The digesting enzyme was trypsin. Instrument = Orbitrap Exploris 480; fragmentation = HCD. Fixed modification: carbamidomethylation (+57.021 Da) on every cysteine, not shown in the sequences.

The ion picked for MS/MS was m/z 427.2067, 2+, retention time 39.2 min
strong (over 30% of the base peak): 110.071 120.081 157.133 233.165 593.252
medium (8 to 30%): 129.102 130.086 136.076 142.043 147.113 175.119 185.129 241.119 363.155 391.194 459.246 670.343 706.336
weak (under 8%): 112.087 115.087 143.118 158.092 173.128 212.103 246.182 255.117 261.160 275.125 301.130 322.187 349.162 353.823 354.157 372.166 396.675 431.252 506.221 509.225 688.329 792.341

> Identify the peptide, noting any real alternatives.
FLSDSER
Match confidence: high, 98%

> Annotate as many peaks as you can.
{"175.119": "y1", "391.194": "y3", "506.221": "y4", "593.252": "y5", "706.336": "y6", "261.160": "b2", "158.092": "y1-NH3", "688.329": "y6-H2O", "233.165": "a2", "112.087": "R-NH3 immonium", "120.081": "F immonium"}